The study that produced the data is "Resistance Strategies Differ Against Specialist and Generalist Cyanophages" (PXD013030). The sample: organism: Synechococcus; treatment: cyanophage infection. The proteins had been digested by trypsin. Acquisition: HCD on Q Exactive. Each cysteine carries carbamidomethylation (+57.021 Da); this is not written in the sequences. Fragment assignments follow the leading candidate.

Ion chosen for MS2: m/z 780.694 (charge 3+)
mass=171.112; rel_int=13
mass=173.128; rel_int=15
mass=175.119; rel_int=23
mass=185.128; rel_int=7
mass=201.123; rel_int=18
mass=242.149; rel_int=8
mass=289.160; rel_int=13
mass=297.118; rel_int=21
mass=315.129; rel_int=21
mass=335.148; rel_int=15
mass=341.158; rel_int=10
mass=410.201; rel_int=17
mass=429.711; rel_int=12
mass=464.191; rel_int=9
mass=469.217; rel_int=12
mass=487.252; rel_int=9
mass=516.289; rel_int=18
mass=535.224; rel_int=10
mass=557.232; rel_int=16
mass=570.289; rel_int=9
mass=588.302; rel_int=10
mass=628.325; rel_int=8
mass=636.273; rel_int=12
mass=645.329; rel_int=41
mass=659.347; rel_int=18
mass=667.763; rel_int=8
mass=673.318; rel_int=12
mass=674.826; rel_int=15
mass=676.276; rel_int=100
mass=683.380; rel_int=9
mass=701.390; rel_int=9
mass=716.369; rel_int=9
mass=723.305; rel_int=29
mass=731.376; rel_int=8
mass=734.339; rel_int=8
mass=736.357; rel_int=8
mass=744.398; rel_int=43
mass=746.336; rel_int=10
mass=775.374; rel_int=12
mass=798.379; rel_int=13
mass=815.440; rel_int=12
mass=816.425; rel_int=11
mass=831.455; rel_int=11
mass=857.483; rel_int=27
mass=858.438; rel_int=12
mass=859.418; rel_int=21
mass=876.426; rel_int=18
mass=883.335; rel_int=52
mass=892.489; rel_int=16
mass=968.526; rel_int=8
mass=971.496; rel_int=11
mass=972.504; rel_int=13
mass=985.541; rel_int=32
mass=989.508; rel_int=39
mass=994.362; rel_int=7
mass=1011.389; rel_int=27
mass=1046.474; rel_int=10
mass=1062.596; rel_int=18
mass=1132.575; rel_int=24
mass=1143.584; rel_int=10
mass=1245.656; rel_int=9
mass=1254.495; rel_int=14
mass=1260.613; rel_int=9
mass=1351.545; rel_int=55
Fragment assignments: 175.119 [y1 +R], 335.148 [y2 +C], 464.191 [y3 +E], 535.224 [y4 +A], 636.273 [y5 +T], 723.305 [y6 +S], 883.335 [y7 +C], 1011.389 [y8 +Q], 1254.495 [y10 +GW], 1351.545 [y11 +P], 676.276 [y11++], 775.374 [b6], 876.426 [b7 +T], 989.508 [b8 +L], 1143.584 [b10 +PG], 994.362 [y8-NH3], 667.763 [y11-NH3++], 628.325 [b5-H2O], 429.711 [b7-H2O++], 971.496 [b8-H2O], 341.158 [PGW internal], 469.217 [PGWQ internal], 487.252 [PIFE internal], 588.302 [PIFET internal]
Top candidate: CKPIFETLPGWQCSTAECR (fairly confident, 90%)
Chemical formula: C100H154N28O31S3
Calculated monoisotopic mass: 2339.0497 Da
Matched intensity: 46%
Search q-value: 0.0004
Precursor neutral mass: 2339.060 Da
Stretches of unproven order: C1-E6